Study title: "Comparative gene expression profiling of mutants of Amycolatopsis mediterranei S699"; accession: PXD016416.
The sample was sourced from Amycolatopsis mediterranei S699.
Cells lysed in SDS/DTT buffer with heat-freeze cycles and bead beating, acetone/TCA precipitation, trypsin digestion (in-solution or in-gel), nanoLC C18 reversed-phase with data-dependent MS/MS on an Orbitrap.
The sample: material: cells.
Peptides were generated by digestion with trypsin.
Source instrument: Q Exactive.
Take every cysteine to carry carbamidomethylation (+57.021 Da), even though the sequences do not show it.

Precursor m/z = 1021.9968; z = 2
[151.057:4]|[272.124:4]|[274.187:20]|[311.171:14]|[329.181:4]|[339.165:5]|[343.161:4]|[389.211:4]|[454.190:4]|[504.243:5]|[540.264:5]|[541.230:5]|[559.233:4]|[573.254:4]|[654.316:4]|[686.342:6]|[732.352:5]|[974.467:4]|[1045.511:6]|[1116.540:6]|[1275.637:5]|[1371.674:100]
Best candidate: EAGVDSLPGTAAEILDDDVR (90%)
Molecular formula: C85H139N23O35; Calculated mass: 2041.9804 Da; Backbone bonds with an ion: 9 of 19; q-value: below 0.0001; Species: Amycolatopsis mediterranei
Ions assigned: 1371.67 y13 | 274.19 y2 | 1116.54 y10 | 1045.51 y9 | 686.34 y13(2+) | 541.23 b6-H2O | 339.17 b4-H2O | 504.24 y4 | 732.35 y6 | 454.19 b5-H2O | 974.47 y8 | 389.21 y3 | 272.12 int GVD | 559.23 b6 | 654.32 b7-H2O | 343.16 int AGVD